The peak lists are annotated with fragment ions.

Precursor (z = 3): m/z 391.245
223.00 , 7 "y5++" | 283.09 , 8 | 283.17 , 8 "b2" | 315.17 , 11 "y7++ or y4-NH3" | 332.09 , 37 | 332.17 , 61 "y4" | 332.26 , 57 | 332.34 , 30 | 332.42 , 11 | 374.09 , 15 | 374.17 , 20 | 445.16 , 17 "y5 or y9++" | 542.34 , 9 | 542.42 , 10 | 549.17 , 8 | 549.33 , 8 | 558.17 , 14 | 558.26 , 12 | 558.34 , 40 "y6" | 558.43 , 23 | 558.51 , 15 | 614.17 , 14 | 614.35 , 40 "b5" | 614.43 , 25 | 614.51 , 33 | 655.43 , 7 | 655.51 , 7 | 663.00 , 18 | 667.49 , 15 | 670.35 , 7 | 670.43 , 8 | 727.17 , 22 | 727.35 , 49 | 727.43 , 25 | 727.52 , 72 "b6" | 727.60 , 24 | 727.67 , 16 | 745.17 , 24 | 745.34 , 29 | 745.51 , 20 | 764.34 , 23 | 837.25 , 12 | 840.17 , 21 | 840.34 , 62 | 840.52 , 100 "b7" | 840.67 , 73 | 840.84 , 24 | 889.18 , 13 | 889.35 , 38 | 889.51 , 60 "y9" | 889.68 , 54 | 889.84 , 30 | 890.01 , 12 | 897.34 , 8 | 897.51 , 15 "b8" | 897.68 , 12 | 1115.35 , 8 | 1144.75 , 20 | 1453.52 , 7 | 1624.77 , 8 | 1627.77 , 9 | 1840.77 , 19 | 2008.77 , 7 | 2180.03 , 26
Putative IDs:
1. K[+57.0215]PFIAILGGAK | less likely, 25%
2. [+57.0215]-KPFIAILGGAK | less likely, 20%
Too few site-determining ions to place the modification firmly.
Measured neutral mass: 1170.713 Da

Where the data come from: Species in the dataset: Mycoplasmoides genitalium G37 and Mycoplasma mycoides subsp. capri str. GM12. Proteolysis was carried out with trypsin. Acquisition instrument: LTQ Orbitrap Velos Pro. MS2 resolution: low (0.5 m/z tolerance).